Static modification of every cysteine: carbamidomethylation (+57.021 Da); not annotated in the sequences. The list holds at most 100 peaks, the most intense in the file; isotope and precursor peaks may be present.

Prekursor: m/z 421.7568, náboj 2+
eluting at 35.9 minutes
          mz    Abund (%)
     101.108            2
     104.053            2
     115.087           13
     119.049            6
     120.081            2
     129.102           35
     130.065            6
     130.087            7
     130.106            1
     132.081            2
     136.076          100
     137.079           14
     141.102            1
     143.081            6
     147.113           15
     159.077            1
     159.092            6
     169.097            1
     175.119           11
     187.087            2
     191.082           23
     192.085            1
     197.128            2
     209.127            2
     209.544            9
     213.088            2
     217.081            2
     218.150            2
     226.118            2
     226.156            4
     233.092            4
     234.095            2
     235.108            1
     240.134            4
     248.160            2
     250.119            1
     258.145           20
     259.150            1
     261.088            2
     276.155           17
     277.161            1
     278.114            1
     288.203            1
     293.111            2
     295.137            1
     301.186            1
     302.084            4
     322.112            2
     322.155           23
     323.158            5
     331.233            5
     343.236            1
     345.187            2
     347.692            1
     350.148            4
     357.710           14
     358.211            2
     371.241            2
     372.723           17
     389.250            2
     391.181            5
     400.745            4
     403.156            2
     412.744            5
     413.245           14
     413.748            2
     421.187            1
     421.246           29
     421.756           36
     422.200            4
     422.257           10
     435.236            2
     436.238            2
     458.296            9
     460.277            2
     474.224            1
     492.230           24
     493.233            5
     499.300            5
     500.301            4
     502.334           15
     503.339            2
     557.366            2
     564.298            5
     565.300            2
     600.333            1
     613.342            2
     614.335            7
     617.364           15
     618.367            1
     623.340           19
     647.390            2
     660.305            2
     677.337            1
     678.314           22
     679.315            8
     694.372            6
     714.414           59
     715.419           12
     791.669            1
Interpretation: KPDITLR
Probability correct: 0.99
Modified residues: none
Formula: C37H67N11O11
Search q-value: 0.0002
Protein match: Probable tRNA sulfurtransferase (thiI, A0A3S6QTE5)
Residues: 145-151
Species: Liquorilactobacillus hordei
Observed mass: 841.499 Da
Fragment ions: y6 at 714.414, precursor 2+ at 421.756, y4 at 502.334, y5 at 617.364, precursor-NH3 2+ at 413.245, y6 2+ at 357.710, y6 13C at 715.419, y1 at 175.119, precursor 2+ 13C at 422.257, b2 at 226.156, y3-H2O at 371.241, y6 2+ 13C at 358.211, precursor-NH3 2+ 13C at 413.748, a1 at 101.108, b2-NH3 at 209.127, y3 at 389.250, y4 13C at 503.339, y5-NH3 at 600.333, y2 at 288.203, y5 13C at 618.367

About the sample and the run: Experimental condition: organism: Liquorilactobacillus hordei; strain: TMW 1.1822; material: whole culture cells; treatment: none (single culture); time: 10 hour; medium: water kefir medium. Protease: trypsin. Fragmentation was carried out by HCD, with Q Exactive HF as the instrument.